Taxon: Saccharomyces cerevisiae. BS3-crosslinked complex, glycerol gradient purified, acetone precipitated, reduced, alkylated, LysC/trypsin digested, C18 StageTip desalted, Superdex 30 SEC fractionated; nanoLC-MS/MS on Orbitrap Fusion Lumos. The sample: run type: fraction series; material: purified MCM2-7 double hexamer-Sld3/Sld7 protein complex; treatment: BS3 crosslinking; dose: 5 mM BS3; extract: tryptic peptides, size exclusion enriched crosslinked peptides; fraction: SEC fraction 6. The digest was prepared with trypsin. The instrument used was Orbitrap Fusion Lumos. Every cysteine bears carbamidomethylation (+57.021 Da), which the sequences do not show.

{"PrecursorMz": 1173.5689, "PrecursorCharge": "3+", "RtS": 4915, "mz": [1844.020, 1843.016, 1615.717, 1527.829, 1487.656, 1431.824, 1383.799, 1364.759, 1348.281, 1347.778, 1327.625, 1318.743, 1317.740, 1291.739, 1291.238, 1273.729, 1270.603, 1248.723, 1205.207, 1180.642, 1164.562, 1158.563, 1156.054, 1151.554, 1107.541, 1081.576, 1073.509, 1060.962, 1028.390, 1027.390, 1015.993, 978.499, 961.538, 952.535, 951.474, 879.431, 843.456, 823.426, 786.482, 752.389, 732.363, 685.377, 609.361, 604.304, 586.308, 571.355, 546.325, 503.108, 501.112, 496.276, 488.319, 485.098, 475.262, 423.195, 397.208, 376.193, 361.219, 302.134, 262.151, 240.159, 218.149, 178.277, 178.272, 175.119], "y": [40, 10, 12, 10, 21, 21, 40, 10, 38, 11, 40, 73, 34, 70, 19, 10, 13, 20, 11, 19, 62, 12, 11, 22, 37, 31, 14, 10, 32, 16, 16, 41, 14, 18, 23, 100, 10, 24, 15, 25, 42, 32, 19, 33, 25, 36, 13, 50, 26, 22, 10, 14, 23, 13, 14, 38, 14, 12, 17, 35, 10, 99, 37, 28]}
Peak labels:
- 175.119: y1
- 262.151: y2
- 302.134: int. VSD
- 376.193: y3
- 397.208: int. PAVE
- 475.262: y4
- 496.276: int. PAVEV
- 604.304: y5
- 609.361: int. PAVEVI
- 732.363: y6
- 879.431: y7
- 978.499: y8
- 1107.541: y9
- 1270.603: y10
- 1327.625: y11
- 1487.656: y12
- 1615.717: y13
Top hit: RVSDVKPAVEVIAYTCDQCGYEVFQEVNSR
Estimated confidence: 90%
Modifications: only the fixed ones
Elemental formula: C151H236N42O51S2
Mass error: +6.9 ppm
Share of listed intensity explained: 30%
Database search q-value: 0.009
Taxon: Saccharomyces cerevisiae
Residues the ladder does not order: R1-D17